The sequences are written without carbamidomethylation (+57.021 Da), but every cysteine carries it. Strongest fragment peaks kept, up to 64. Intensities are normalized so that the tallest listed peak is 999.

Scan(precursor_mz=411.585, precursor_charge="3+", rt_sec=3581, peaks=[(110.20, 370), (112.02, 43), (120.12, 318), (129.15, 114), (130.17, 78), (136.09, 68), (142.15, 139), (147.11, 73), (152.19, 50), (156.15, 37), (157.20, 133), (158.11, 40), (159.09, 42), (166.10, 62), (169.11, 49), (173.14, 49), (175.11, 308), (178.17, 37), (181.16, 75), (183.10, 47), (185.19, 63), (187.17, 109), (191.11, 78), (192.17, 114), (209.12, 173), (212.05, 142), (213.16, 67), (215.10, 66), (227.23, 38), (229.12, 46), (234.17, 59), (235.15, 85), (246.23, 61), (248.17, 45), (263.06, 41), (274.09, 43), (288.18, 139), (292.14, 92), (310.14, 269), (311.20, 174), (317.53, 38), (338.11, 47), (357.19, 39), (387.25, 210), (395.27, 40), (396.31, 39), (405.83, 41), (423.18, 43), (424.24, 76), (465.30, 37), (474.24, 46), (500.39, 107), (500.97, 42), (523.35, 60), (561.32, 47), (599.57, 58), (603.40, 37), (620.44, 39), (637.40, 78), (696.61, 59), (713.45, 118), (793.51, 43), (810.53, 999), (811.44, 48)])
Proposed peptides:
1. LTAHPNVLVLR - 0.99
Modifications: none | Elemental formula: C56H97N17O14 | Intensity explained: 43% | Bond coverage: 8 of 10 | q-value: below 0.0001 | Protein: Imidazole acetol-phosphate transaminase (AB1Y20_019161, A0AB34JTP3) | Taxon: Prymnesium parvum | Order not fixed by the main ion series: L1-T2, N6-V7
Ion assignments: 110.20 -> imm H, 175.11 -> y1, 187.17 -> a2, 212.05 -> b4++, 215.10 -> b2, 288.18 -> y2, 357.19 -> y6++, 387.25 -> y3, 423.18 -> b4, 474.24 -> y8++, 500.39 -> y4, 713.45 -> y6, 810.53 -> y7, 811.44 -> y7 M+1

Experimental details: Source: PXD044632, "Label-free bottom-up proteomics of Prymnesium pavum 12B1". Organism: Prymnesium parvum. Sample conditions: strain: 12B1; material: lyophilized cell pellet; extract: tryptic peptides (urea/SDS lysate). The protein sample was treated with trypsin for digestion. Instrument used: Orbitrap Fusion. Fragmentation used: HCD. Fragment m/z values are accurate only to about 0.5.